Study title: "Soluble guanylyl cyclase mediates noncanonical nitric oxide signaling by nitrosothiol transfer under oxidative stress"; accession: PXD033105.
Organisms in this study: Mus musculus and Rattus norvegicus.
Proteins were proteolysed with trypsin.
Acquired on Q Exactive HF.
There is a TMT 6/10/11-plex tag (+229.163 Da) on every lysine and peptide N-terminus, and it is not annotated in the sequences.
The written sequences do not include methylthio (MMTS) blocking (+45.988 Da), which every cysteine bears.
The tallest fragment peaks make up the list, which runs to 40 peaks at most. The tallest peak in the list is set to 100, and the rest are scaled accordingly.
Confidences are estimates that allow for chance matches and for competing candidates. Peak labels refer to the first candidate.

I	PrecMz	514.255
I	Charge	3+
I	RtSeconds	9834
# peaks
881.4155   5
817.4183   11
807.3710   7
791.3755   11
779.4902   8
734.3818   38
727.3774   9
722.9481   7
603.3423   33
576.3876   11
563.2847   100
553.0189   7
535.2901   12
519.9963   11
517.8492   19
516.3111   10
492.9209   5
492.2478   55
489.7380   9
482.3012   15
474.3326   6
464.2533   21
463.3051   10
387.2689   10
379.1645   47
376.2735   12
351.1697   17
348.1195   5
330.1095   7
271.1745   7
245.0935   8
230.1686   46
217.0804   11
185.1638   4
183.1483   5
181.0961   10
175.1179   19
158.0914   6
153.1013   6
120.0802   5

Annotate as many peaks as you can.
175.1179 [y1]; 387.2689 [y3]; 516.3111 [y4]; 603.3423 [y5]; 734.3818 [y6]; 881.4155 [y7]; 489.7380 [y8²⁺]; 379.1645 [b1]; 492.2478 [b2]; 563.2847 [b3]; 807.3710 [b5]; 158.0914 [y1-NH3]; 271.1745 [y2-NH3]; 817.4183 [y7-CH4SO]; 351.1697 [a1]; 464.2533 [a2]; 535.2901 [a3]; 492.9209 [precursor-CH4SO³⁺]; 217.0804 [SE internal]; 245.0935 [PM[+15.9949] internal]; 330.1095 [MSE-H2O internal]; 348.1195 [MSE internal]; 230.1686 [tag ion]

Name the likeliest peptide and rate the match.
CLAPM[+15.9949]MSEVIR
P(correct): 0.95

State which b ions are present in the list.
b1, b2, b3 and b5.

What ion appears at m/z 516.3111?
At m/z 516.3111: y4, corresponding to the last 4 residues (EVIR), charge 1+.

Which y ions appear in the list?
y1, y3, y4, y5, y6, y7 and y8.